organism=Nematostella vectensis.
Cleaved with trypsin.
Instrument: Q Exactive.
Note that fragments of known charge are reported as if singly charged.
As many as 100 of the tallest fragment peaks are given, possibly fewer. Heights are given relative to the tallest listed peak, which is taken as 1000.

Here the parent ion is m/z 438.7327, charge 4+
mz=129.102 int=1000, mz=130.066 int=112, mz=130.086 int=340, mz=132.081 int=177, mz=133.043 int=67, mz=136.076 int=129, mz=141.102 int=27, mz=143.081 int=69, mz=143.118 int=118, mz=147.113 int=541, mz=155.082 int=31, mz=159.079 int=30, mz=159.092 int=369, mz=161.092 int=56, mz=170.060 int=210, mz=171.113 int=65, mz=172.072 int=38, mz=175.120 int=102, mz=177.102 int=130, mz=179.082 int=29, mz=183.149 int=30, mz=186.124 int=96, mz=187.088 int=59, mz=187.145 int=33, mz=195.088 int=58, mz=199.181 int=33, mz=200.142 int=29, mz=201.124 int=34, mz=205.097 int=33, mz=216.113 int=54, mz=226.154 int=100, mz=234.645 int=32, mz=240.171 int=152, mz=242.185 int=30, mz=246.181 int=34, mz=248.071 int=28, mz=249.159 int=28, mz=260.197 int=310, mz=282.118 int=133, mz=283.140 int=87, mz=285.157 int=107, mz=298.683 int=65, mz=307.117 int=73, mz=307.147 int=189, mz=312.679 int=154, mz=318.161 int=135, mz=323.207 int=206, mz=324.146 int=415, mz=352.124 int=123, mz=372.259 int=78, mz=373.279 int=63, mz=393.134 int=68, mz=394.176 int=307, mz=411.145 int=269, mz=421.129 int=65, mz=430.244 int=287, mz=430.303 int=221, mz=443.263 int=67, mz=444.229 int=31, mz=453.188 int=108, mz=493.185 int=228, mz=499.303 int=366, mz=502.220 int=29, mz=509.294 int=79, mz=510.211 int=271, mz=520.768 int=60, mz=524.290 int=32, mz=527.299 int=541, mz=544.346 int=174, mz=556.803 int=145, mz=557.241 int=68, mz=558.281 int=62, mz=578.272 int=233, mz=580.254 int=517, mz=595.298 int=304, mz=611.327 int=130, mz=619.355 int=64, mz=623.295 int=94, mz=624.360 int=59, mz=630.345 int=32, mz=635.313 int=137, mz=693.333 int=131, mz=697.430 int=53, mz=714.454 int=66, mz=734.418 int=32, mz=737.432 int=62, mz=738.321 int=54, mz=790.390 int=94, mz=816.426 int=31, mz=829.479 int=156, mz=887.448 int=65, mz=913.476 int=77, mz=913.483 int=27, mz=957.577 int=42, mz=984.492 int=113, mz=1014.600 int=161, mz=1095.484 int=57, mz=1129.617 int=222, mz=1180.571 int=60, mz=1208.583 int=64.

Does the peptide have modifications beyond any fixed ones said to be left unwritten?
No modification to report.

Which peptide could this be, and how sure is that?
WHEGLDGKDGINGLIK
ID confidence: 99%
Lower-ranked matches: none found

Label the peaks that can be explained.
129.102 (y1-18), 130.086 (y1-17), 147.113 (y1), 159.092 (imm. W), 187.145 (y3^2+), 242.185 (y2-18), 260.197 (y2), 285.157 (internal-GIN), 324.146 (b2), 373.279 (y3), 430.303 (y4), 453.188 (b3), 510.211 (b4), 544.346 (y5), 556.803 (y11-17^2+), 595.298 (a5), 623.295 (b5), 697.430 (y7-17), 714.454 (y7), 738.321 (b6), 829.479 (y8), 957.577 (y9), 1014.600 (y10), 1095.484 (b10), 1129.617 (y11)

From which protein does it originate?
MYND-type domain-containing protein (NEMVEDRAFT_v1g196111, A7RER7), residues 228 to 243.

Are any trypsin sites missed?
The sequence shows 1: after K8.